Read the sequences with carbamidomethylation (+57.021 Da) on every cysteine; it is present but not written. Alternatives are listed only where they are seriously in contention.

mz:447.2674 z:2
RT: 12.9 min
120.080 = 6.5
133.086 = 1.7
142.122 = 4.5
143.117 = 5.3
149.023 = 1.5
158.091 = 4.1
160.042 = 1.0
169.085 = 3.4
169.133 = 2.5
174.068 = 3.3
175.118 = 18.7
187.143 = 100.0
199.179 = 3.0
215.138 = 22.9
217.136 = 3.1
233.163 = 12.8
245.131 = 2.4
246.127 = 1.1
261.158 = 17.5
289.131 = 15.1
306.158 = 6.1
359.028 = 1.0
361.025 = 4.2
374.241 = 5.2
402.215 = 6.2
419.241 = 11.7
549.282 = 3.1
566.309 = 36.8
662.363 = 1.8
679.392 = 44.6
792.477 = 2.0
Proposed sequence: TLIFLMR
Match confidence: very strong, 99%
Modifications: none
Elemental formula: C42H72N10O9S
Calculated mass: 892.5204 Da
Intensity explained: 91%
Cleavages seen: 6 of 6
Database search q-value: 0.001
Residues the ladder does not order: none
Annotation:
120.080 → imm. F
158.091 → y1-NH3
175.118 → y1
187.143 → a2
215.138 → b2
217.136 → int LM-CO
233.163 → int IF-CO
245.131 → int LM
261.158 → int IF
289.131 → y2-NH3
306.158 → y2
374.241 → int LIF
402.215 → y3-NH3
419.241 → y3
549.282 → y4-NH3
566.309 → y4
662.363 → y5-NH3
679.392 → y5
792.477 → y6

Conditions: Material from Arabidopsis thaliana was analysed. The study asks which kinases phosphorylate the plant transcriptional co-regulator RCD1 and where. Recombinant GST-RCD1 was phosphorylated in vitro by each of four photoregulatory protein kinases (PPK1-4) or left without kinase, and phosphopeptides were mapped by LC-MS/MS; an in vivo immunoprecipitate of RCD1 from Arabidopsis was also analysed. Recorded for this sample: material: recombinant GST-RCD1 protein; treatment: in vitro kinase assay with GST-PPK3; extract: TiO2 phosphopeptide enrichment. Cleavage enzyme: trypsin. These are HCD spectra acquired on Q Exactive HF.